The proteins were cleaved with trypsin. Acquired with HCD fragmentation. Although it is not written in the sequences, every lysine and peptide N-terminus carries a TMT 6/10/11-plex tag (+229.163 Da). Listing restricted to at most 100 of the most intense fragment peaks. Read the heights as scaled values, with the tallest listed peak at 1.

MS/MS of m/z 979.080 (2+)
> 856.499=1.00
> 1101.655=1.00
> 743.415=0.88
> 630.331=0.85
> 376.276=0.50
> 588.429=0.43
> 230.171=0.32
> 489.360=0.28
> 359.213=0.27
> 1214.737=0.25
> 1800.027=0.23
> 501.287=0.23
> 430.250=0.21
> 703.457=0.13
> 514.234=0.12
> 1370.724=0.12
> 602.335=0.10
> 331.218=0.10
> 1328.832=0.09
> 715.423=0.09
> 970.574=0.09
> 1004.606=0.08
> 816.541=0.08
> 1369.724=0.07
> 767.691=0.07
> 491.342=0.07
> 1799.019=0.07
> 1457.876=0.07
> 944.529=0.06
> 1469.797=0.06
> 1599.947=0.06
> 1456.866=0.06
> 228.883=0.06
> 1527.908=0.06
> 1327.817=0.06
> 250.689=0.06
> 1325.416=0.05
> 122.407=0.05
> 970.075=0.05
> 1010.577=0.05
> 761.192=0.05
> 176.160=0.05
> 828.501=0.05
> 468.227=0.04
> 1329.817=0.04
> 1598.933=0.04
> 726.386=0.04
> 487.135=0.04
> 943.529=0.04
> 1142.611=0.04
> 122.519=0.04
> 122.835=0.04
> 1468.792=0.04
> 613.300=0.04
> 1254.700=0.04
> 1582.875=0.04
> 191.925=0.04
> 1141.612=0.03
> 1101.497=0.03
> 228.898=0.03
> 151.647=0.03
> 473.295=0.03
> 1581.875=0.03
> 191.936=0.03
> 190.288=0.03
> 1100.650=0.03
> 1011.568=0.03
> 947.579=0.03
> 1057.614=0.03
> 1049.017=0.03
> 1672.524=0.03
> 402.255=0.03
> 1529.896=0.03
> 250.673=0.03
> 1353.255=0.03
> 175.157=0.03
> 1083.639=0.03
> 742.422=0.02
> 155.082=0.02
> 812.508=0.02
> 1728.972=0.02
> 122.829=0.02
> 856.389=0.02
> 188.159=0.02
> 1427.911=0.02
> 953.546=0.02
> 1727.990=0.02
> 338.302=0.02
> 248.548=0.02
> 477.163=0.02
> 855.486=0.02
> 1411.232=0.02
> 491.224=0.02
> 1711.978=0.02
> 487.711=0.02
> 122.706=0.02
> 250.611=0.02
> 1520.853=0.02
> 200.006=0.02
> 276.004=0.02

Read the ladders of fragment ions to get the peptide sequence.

The precursor appears at m/z 979.080 with charge 2+; its neutral mass is 1956.145 Da.

y-ion series, C-terminus onward, starting at 19.018 (water plus a proton):
y1 376.276: +357.258 = K(+229.16)
y2 489.360: +113.084 = L/I
y3 588.429: +99.069 = V
y4 703.457: +115.028 = D
y5 816.541: +113.084 = L/I
y6 947.579: +131.038 = M
y7 1004.606: +57.027 = G
y8 1101.655: +97.049 = P
y9 1214.737: +113.082 = L/I
y10 1327.817: +113.080 = L/I
y11 1456.866: +129.049 = E
y12 1527.908: +71.042 = A
y13 1598.933: +71.025 = A
MH+ minus the last y ion: 358.22 = E with the terminal +229.16

The b-ion series, read from the N-terminus, with a start of 1.007 (one proton):
b1 359.213: +358.206 = E with the terminal +229.16
b2 430.250: +71.037 = A
b3 501.287: +71.037 = A
b4 630.331: +129.044 = E
b5 743.415: +113.084 = L/I
b6 856.499: +113.084 = L/I
b7 953.546: +97.047 = P
b8 1010.577: +57.031 = G
b9 1141.612: +131.035 = M
b10 1254.700: +113.088 = L/I
b11 1369.724: +115.024 = D
b12 1468.792: +99.068 = V
b13 1581.875: +113.083 = L/I
Going from the last b ion to the whole peptide (MH+ minus water): 357.27 = K(+229.16)

The match is the peptide EAAEILPGMLDVIK. Its calculated mass is 1956.137 Da. The ladders do not distinguish L from I.

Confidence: 0.99
Fragment ions: b6 = 856.499, y8 = 1101.655, b5 = 743.415, b4 = 630.331, y1 = 376.276, y3 = 588.429, whole tag = 230.171, y2 = 489.360, b1 = 359.213, y9 = 1214.737, b3 = 501.287, b2 = 430.250, y4 = 703.457, internal PGMLD = 514.234, b11 13C = 1370.724, a4 = 602.335, a1 = 331.218, a5 = 715.423, p-H2O 2+ 13C = 970.574, y7 = 1004.606, y5 = 816.541, b11 = 1369.724, y11 13C = 1457.876, b12 13C = 1469.797, y13 13C = 1599.947, y11 = 1456.866, y12 = 1527.908, y10 = 1327.817, p-H2O 2+ = 970.075, b8 = 1010.577, a6 = 828.501, y13 = 1598.933, b9 13C = 1142.611, b12 = 1468.792, internal PGMLDV = 613.300, b10 = 1254.700, b13 13C = 1582.875, b9 = 1141.612, a3 = 473.295, b13 = 1581.875, y6 = 947.579, a2 = 402.255, y8-H2O = 1083.639, internal PG = 155.082, b7 = 953.546